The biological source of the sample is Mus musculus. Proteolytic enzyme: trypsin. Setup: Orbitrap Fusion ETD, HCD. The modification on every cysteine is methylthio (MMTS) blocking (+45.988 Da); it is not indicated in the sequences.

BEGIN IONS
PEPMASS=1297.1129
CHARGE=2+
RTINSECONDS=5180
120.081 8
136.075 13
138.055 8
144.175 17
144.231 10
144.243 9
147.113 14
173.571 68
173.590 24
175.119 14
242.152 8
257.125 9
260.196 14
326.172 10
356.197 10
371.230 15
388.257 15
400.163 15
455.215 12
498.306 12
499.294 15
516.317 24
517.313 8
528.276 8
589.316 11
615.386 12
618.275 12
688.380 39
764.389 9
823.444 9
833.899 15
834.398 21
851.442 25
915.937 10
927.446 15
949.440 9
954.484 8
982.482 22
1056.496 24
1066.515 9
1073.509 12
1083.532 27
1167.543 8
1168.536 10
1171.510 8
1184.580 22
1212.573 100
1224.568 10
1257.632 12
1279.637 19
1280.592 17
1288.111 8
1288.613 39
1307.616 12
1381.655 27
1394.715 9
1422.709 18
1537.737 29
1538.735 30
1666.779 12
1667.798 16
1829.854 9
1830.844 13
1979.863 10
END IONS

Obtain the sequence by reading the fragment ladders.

Precursor at m/z 1297.1129 and 2+, hence neutral mass 2592.211 Da.

y series from the C-terminal end, starting value H2O + H+ (19.018):
y1 147.113: +128.095 = K
y2 260.196: +113.083 = L/I
y3 388.257: +128.061 = Q
y4 516.317: +128.060 = Q
y5 615.386: +99.069 = V
y6 764.389: +149.003 = C(+45.99)
y7 927.446: +163.057 = Y
y8 1056.496: +129.050 = E
y9 1171.510: +115.014 = D
y11 1381.655: +210.145 = maybe L/I + P; order not shown
The last y ion falls 1211.56 short of MH+, which corresponds to a gap, left open

b ions, from the N-terminus, starting at a proton (1.007):
b 589.316: +588.309 = a gap, left open
b 688.380: +99.064 = V
b 851.442: +163.062 = Y
b 982.482: +131.040 = M
b 1083.532: +101.050 = T
b 1212.573: +129.041 = E
b 1422.709: +210.136 = maybe L/I + P; order not shown
b 1537.737: +115.028 = D
b 1666.779: +129.042 = E
b 1829.854: +163.075 = Y

Sequence with mass gaps: [gap 588.309]VYMTE[gap 210.136]DEYCVQQLK. L stands for leucine or isoleucine, which have the same mass.

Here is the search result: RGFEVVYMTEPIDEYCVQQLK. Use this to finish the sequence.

The gap of 588.309 is RGFEV, calculated 588.302.
The gap of 210.136 is PI, calculated 210.137.
Peptide mass: 2592.206 Da (calculated).

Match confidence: 99%
Peak labels:
- 120.081: imm. F
- 136.075: imm. Y
- 147.113: y1+
- 242.152: internal-QL
- 257.125: internal-QQ
- 260.196: y2+
- 326.172: internal-PID
- 356.197: internal-VQQ
- 371.230: y3-NH3+
- 388.257: y3+
- 455.215: internal-EPID
- 498.306: y4-H2O+
- 499.294: y4-NH3+
- 516.317: y4+
- 589.316: b5+
- 615.386: y5+
- 618.275: internal-PIDEY
- 688.380: b6+
- 764.389: y6+
- 823.444: a7+
- 833.899: b14++
- 834.398: b14++ isotope
- 851.442: b7+
- 927.446: y7+
- 954.484: a8+
- 982.482: b8+
- 1056.496: y8+
- 1066.515: b9-NH3+
- 1083.532: b9+
- 1171.510: y9+
- 1184.580: a10+
- 1212.573: b10+
- 1288.111: p-H2O++
- 1288.613: p-NH3++
- 1381.655: y11+
- 1394.715: a12+
- 1422.709: b12+
- 1537.737: b13+
- 1538.735: b13+ isotope
- 1666.779: b14+
- 1829.854: b15+
- 1830.844: b15+ isotope